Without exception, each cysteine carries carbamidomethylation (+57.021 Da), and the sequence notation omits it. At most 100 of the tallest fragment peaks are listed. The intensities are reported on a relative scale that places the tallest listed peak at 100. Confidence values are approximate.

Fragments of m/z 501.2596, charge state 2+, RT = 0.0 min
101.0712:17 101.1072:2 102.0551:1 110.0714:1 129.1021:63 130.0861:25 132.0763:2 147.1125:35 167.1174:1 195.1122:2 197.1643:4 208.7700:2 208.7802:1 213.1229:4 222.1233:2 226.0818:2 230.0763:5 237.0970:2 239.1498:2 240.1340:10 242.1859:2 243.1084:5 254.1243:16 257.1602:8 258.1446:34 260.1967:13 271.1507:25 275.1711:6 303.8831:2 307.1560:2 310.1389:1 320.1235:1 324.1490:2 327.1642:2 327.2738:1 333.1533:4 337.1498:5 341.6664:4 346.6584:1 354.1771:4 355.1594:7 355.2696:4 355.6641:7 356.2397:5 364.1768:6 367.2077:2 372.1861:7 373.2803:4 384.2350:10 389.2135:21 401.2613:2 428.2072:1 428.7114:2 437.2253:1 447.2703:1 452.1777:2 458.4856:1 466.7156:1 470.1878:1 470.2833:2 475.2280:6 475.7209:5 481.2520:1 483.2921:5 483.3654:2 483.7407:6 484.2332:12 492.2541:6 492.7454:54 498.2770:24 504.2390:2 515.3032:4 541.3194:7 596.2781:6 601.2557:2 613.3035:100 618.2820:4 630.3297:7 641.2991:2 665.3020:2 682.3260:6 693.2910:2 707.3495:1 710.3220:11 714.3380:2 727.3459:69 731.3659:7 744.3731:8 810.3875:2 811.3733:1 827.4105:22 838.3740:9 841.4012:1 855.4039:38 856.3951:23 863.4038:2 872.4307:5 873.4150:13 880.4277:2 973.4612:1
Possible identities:
- NRINDNQK (0.99)
PTMs: none; Theoretical neutral mass: 1000.5050 Da; Bonds covered: 6 of 7; Observed mass: 1000.505 Da; Order not shown by the fragments: N1-R2
Matched peaks:
m/z 613.3035: b5
m/z 727.3459: b6
m/z 129.1021: y1-H2O
m/z 492.7454: parent-NH3++
m/z 855.4039: b7
m/z 147.1125: y1
m/z 258.1446: y2-NH3
m/z 271.1507: b2
m/z 130.0861: y1-NH3
m/z 498.2770: b4
m/z 827.4105: a7
m/z 389.2135: y3
m/z 101.0712: Q immonium
m/z 254.1243: b2-NH3
m/z 710.3220: b6-NH3
m/z 384.2350: b3
m/z 838.3740: b7-NH3
m/z 257.1602: y2-H2O
m/z 355.6641: b6-NH3++
m/z 731.3659: y6
m/z 372.1861: y3-NH3
m/z 364.1768: b6++
m/z 596.2781: b5-NH3
m/z 275.1711: y2
m/z 492.2541: parent-H2O++
m/z 356.2397: a3
m/z 243.1084: int NQ
m/z 230.0763: int ND
m/z 618.2820: y5
m/z 367.2077: b3-NH3
m/z 504.2390: y4
m/z 601.2557: y5-NH3
m/z 307.1560: b5++
m/z 470.2833: a4
m/z 714.3380: y6-NH3
m/z 101.1072: K immonium
m/z 428.2072: b7++
m/z 481.2520: b4-NH3

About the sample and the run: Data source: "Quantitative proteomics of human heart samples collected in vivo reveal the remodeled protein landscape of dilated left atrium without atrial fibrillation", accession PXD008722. In terms of species, the sample is from Homo sapiens. Recorded for this sample: material: right atrium biopsy; clinical group: mitral valve regurgitation; fraction: 9. Digestion enzyme: trypsin. The spectra come from Q Exactive, and fragmentation was by HCD.